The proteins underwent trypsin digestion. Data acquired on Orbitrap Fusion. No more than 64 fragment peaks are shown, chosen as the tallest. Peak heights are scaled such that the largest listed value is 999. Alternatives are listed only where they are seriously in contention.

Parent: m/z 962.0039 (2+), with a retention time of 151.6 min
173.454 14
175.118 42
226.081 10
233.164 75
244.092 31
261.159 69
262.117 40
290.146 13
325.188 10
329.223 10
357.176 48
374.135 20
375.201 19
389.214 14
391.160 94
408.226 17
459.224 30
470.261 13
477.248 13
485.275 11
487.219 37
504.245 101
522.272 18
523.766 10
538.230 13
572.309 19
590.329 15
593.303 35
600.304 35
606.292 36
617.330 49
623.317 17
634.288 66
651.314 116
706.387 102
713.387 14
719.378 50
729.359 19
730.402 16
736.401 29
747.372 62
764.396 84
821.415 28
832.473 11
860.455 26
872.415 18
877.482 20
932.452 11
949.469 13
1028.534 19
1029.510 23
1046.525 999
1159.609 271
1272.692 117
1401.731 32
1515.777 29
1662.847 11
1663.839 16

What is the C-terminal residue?
It is arginine (R).

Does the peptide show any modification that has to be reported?
No, nothing to report.

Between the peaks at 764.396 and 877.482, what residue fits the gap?
Observed difference: 113.086. Matching residue: leucine or isoleucine (L/I). Residue mass: 113.084.

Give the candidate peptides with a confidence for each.
FIFNEIIPQDLGFVDR, 0.99

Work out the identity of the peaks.
y9+ 1046.53, y10+ 1159.61, y11+ 1272.69, b5+ 651.31, y6+ 706.39, internal IFNE 504.25, internal FNE 391.16, b6+ 764.40, a2+ 233.16, b2+ 261.16, b5-NH3+ 634.29, b6-NH3+ 747.37, internal NEI 357.18, y1+ 175.12, internal FN 262.12, y5+ 593.30, y12+ 1401.73, internal NE 244.09, a6+ 736.40, y13+ 1515.78, y7+ 821.42, b7-NH3+ 860.46, b7+ 877.48, internal IFN 375.20, b4+ 522.27, b3+ 408.23, a5+ 623.32, y14+ 13C 1663.84, y3+ 389.21, y8+ 949.47, y2+ 290.15, internal NEII 470.26, y8-NH3+ 932.45, y14+ 1662.85, y9++ 523.77, internal NE-H2O 226.08

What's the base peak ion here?
m/z 1046.525: y9+, the last 9 residues (PQDLGFVDR), charge 1+.

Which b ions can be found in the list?
b2, b3, b4, b5, b6 and b7.